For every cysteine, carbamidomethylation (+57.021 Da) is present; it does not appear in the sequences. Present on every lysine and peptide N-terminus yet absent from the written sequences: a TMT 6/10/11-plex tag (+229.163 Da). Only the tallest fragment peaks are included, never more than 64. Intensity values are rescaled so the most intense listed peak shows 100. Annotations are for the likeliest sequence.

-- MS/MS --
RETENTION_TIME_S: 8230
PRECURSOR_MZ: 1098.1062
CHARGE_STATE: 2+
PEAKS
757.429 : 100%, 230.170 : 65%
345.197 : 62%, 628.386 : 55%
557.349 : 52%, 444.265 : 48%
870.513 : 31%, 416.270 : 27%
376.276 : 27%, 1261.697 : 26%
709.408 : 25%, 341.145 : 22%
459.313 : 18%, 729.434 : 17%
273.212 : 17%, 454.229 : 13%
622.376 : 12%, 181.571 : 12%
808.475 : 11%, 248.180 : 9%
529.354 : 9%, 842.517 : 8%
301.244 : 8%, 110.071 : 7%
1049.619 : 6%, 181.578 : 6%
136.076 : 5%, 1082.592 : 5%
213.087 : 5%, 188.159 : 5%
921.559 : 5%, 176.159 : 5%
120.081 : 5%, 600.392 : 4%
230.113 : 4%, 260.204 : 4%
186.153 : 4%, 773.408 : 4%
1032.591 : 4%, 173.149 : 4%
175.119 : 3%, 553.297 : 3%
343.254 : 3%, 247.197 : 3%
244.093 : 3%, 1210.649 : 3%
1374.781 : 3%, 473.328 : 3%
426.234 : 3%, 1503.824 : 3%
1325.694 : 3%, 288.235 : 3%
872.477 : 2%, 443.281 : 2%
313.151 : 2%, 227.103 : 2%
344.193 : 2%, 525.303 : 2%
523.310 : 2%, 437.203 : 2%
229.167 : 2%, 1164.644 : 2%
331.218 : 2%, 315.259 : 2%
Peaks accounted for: 136.076 imm. Y, 213.087 internal PD, 230.170 tag ion, 244.093 internal DQ, 341.145 internal PDQ, 345.197 b1+, 376.276 y1+, 416.270 a2+, 444.265 b2+, 454.229 internal IPDQ, 459.313 y2-CH4SO+, 523.310 y2+, 529.354 a3+, 553.297 internal PDQLV, 557.349 b3+, 600.392 a4+, 622.376 y3-CH4SO+, 628.386 b4+, 709.408 y4-CH4SO+, 729.434 a5+, 757.429 b5+, 773.408 y4+, 808.475 y5-CH4SO+, 842.517 a6+, 870.513 b6+, 872.477 y5+, 921.559 y6-CH4SO+, 1049.619 y7-CH4SO+, 1082.592 b8+, 1164.644 y8-CH4SO+, 1210.649 b9+, 1261.697 y9-CH4SO+, 1325.694 y9+, 1374.781 y10-CH4SO+, 1503.824 y11-CH4SO+
Best hit: DVLAEIPDQLVSYM(+15.99)K
Confidence in the match: confident, 99%
Other contenders: none
Modified residues: oxidation on M14
Chemical formula: C93[13C]8H165N19[15N]2O30S
Share of listed intensity explained: 84%
Bonds covered: 12 of 14
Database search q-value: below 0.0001
Measured neutral mass: 2194.198 Da

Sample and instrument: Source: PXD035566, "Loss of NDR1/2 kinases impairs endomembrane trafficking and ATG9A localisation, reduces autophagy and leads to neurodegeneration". The sample was obtained from Mus musculus. Sample conditions: strain: C57BL/6J background; material: hippocampus; time: postnatal day 20; extract: total proteome (phospho-enrichment flow-through), high-pH reversed-phase fraction; tmt mix: 5 control and 5 Ndr1/2 double knockout hippocampi; fraction: high-pH fraction 4. Digestion: trypsin. Fragmentation by HCD; spectra measured on Orbitrap Eclipse.